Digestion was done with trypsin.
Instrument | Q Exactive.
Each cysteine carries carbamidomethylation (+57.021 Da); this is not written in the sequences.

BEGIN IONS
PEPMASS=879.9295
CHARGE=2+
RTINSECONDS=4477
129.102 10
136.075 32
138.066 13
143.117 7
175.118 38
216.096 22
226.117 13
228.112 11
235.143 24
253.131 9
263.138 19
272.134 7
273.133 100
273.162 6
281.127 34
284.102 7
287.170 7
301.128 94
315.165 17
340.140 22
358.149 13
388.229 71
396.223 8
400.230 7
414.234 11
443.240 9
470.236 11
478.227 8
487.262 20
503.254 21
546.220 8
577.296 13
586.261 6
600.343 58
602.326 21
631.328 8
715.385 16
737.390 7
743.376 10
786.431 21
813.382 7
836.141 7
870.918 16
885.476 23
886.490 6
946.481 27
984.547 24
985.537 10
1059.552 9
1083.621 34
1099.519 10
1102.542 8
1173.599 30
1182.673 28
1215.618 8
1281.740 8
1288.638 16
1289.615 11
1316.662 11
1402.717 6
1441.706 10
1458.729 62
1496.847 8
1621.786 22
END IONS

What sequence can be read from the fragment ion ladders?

Converting the precursor at m/z 879.9295 (2+) to neutral mass gives 1757.844 Da.

y ladder from the C-terminus, baseline water + proton = 19.018:
y1 175.118: +156.100 = R
y3 388.229: +213.111 = a gap (could be G + R, or N + V, in either order)
y4 503.254: +115.025 = D
y5 602.326: +99.072 = V
y7 786.431: +184.105 = a gap (could be A + L/I, in either order)
y8 946.481: +160.050 = C(+57.02)
y9 1059.552: +113.071 = L/I
y10 1173.599: +114.047 = N
y11 1288.638: +115.039 = D
y13 1458.729: +170.091 = a gap (could be A + V, or G + L/I, in either order)
y14 1621.786: +163.057 = Y
Last y ion to whole peptide (MH+): 137.07 = H

Beginning at a proton (1.007), read the b ions from the N-terminus:
b2 301.128: +300.121 = a gap (could be H + Y, or N + W, in either order)
b3 358.149: +57.021 = G
b5 586.261: +228.112 = a gap (could be D + L/I, or E + V, or M + P, in either order)
b7 813.382: +227.121 = a gap (could be A + R, or L/I + N, or Q + V, in either order)

From b 358.149, y 1288.638 and the neutral mass: 113.07 = L/I

These singly charged ions give only part of the sequence: HYGLDNLC[184.105]VD[213.111]R. L stands for leucine or isoleucine, which have the same mass.

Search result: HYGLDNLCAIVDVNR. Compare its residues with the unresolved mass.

- AI: calculated 184.121, observed 184.105
- VN: calculated 213.111, observed 213.111
Its calculated mass is 1757.852 Da, and the precursor gives 1757.844.

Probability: 0.99
Explained peaks: 136.075 imm. Y, 175.118 y1, 272.134 y2-NH3, 273.133 a2, 301.128 b2, 340.140 b3-H2O, 358.149 b3, 388.229 y3, 503.254 y4, 586.261 b5, 602.326 y5, 786.431 y7, 813.382 b7, 870.918 p-H2O++, 946.481 y8, 1059.552 y9, 1173.599 y10, 1288.638 y11, 1441.706 y13-NH3, 1458.729 y13, 1621.786 y14